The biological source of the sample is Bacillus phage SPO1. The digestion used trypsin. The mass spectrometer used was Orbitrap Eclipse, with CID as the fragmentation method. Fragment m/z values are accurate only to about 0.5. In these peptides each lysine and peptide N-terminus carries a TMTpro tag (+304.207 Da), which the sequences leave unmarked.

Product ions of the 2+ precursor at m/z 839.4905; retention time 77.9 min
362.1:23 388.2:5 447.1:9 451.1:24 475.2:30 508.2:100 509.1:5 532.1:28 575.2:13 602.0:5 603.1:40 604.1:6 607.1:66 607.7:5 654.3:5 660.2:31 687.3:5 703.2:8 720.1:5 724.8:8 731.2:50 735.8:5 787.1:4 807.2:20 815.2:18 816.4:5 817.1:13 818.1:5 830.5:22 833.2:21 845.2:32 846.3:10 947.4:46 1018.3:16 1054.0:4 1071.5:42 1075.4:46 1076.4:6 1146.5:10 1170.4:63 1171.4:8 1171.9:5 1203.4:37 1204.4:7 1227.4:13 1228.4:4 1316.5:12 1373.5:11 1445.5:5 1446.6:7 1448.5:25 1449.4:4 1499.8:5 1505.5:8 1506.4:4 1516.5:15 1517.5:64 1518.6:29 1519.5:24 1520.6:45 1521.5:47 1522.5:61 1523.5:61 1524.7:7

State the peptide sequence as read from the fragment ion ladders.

For the precursor at m/z 839.4905 in charge state 2+, the neutral mass is 1676.966 Da.

With water plus a proton (19.018) as the starting point, the y ladder from the C-terminus reads:
y1 451.1: +432.1 = K(+304.21)
y2 508.2: +57.1 = G
y3 607.1: +98.9 = V
y5 833.2: +226.1 = possibly E + P, or L/I + L/I (order not shown)
y6 947.4: +114.2 = N
y7 1018.3: +70.9 = A
y8 1075.4: +57.1 = G
y9 1146.5: +71.1 = A
y10 1203.4: +56.9 = G
y11 1316.5: +113.1 = L/I
Remaining mass between the last y ion and MH+: 361.5 = G with the terminal +304.21

b-ion ladder, read starting at the N-terminus, from a single proton (1.007):
b1 362.1: +361.1 = G with the terminal +304.21
b2 475.2: +113.1 = L/I
b3 532.1: +56.9 = G
b4 603.1: +71.0 = A
b5 660.2: +57.1 = G
b6 731.2: +71.0 = A
b7 845.2: +114.0 = N
b9 1071.5: +226.3 = possibly E + P, or L/I + L/I (order not shown)
b10 1170.4: +98.9 = V
b11 1227.4: +57.0 = G
Delta mass, final b ion to full peptide (MH+ minus water): 432.6 = K(+304.21)

Result: GLGAGAN<226.3>VGK, incomplete where a mass is shown. L = Leu or Ile.

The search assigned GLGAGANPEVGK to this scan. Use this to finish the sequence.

PE accounts for the 226.3 gap (calc. 226.095).
Its calculated mass is 1676.971 Da, and the precursor gives 1676.966.

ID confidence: firm
Explained peaks: b(1) (362.1); a(2) (447.1); y(1) (451.1); b(2) (475.2); y(2) (508.2); y(2) iso1 (509.1); b(3) (532.1); a(4) (575.2); b(4) (603.1); b(4) iso1 (604.1); y(3) (607.1); b(5) (660.2); a(6) (703.2); b(6) (731.2); y(5)-H2O (815.2); parent-H2O^2+ (830.5); y(5) (833.2); b(7) (845.2); b(7) iso1 (846.3); y(6) (947.4); y(7) (1018.3); b(9) (1071.5); y(8) (1075.4); y(8) iso1 (1076.4); y(9) (1146.5); b(10) (1170.4); b(10) iso1 (1171.4); y(10) (1203.4); y(10) iso1 (1204.4); b(11) (1227.4); b(11) iso1 (1228.4); y(11) (1316.5)